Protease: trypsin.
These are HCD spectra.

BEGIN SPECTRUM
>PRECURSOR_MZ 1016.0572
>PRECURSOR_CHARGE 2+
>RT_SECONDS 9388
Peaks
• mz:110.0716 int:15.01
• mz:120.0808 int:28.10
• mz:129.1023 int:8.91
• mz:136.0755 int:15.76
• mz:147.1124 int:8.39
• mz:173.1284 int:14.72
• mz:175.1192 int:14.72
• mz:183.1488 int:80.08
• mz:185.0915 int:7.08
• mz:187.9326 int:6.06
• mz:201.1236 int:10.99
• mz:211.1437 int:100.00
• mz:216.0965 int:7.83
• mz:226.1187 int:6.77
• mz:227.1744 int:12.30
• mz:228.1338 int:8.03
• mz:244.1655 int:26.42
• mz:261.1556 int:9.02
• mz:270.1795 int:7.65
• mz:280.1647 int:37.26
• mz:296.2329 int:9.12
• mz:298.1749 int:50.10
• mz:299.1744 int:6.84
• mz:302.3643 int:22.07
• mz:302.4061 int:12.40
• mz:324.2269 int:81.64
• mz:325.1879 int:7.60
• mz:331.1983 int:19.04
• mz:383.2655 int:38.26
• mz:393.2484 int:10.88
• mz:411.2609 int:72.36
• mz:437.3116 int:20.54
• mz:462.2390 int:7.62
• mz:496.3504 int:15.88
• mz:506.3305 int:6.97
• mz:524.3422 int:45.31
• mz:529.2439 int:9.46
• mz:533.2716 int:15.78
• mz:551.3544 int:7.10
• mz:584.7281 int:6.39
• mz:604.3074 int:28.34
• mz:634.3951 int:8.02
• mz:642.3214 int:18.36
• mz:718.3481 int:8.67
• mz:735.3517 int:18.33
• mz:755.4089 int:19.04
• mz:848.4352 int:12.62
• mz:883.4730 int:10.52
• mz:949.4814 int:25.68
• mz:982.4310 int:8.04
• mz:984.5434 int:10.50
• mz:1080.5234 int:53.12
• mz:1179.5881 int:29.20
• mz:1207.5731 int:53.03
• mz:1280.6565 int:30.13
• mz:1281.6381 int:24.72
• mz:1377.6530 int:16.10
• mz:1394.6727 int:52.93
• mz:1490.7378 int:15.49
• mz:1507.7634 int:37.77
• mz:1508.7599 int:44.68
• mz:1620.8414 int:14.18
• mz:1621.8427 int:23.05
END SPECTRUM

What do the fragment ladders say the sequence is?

Precursor m/z = 1016.0572, charge = 2+, neutral mass = 2030.100 Da.

Take water plus a proton (19.018) as the start and read the y series from the C-terminus:
y1 147.1124: +128.0946 = K
y2 244.1655: +97.0531 = P
y3 331.1983: +87.0328 = S
y4 462.2390: +131.0407 = M
y5 533.2716: +71.0326 = A
y6 604.3074: +71.0358 = A
y7 735.3517: +131.0443 = M
y8 848.4352: +113.0835 = L/I
y9 949.4814: +101.0462 = T
y10 1080.5234: +131.0420 = M
y11 1179.5881: +99.0647 = V
y13 1394.6727: +215.0846 = a gap (could be N + T, or Q + S, in either order)
y14 1507.7634: +113.0907 = L/I
y15 1620.8414: +113.0780 = L/I
Last y ion to MH+: 410.27 = unidentified residues

b ions: N-terminus first, starting mass one proton (1.007):
b2 201.1236: +200.1163 = a gap (could be L/I + S, or T + V, in either order)
b3 298.1749: +97.0513 = P
b4 411.2609: +113.0860 = L/I
b5 524.3422: +113.0813 = L/I

Sequence with mass gaps: [200.1163]PLLL[215.0846]VMTLMAAMSPK. Each L may be isoleucine.

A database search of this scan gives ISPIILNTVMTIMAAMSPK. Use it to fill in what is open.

IS accounts for the 200.1163 gap (calc. 200.116).
NT accounts for the 215.0846 gap (calc. 215.091).
Total: 2030.098 Da calculated, 2030.100 Da from the precursor.

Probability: 99%
Matched peaks: 211.1437 -> internal-PI, 324.2269 -> internal-PII, 183.1488 -> internal-PI-28, 411.2609 -> b4, 1080.5234 -> y10, 1394.6727 -> y13, 298.1749 -> b3, 524.3422 -> b5, 1508.7599 -> y14 13C, 383.2655 -> a4, 1507.7634 -> y14, 280.1647 -> b3-18, 1280.6565 -> y12, 1179.5881 -> y11, 604.3074 -> y6, 244.1655 -> y2, 949.4814 -> y9, 1621.8427 -> y15 13C, 437.3116 -> internal-PIIL, 331.1983 -> y3, 735.3517 -> y7, 1377.6530 -> y13-17, 496.3504 -> a5, 533.2716 -> y5, 1490.7378 -> y14-17, 173.1284 -> a2, 1620.8414 -> y15, 848.4352 -> y8, 227.1744 -> internal-II, 201.1236 -> b2, 393.2484 -> b4-18, 129.1023 -> y1-18, 147.1124 -> y1, 228.1338 -> internal-LN, 216.0965 -> internal-NT, 270.1795 -> a3, 462.2390 -> y4, 551.3544 -> internal-PIILN, 185.0915 -> internal-SP, 506.3305 -> b5-18, 299.1744 -> b3 13C